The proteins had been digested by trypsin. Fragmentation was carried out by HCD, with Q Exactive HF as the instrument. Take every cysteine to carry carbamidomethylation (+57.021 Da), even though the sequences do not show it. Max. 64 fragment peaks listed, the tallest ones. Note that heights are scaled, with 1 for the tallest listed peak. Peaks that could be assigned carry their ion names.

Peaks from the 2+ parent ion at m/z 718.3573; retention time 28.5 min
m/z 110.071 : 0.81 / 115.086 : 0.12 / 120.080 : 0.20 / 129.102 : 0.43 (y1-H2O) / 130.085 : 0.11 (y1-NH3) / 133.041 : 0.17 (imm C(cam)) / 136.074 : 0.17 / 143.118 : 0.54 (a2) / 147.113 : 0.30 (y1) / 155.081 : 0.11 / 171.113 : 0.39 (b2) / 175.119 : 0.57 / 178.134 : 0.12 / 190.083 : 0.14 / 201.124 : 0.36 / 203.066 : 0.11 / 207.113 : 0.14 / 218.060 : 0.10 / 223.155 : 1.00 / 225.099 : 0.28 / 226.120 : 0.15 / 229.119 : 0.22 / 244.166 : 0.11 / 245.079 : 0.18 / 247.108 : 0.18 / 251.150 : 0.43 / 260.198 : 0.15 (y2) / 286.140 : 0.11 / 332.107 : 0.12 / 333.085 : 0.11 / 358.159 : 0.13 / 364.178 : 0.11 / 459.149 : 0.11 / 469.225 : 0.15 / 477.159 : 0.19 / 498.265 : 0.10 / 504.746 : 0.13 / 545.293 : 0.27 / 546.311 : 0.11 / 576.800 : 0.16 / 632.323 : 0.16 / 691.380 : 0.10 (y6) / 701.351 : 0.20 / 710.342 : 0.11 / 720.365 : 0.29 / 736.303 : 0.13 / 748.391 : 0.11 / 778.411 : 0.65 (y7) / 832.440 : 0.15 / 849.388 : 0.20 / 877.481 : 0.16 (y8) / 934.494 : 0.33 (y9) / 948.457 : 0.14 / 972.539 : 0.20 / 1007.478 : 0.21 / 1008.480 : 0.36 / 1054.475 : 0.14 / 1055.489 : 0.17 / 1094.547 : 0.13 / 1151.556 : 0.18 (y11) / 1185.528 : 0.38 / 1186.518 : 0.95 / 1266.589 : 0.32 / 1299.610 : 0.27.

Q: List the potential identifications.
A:
1) AVNGCGVSCSALLK (99%)

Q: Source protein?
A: Lysozyme C, tracheal isozyme (Q27996), residues 91 to 104 (not unique: other genes encoding it, 3).

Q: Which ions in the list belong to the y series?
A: y1, y2, y6, y7, y8, y9 and y11.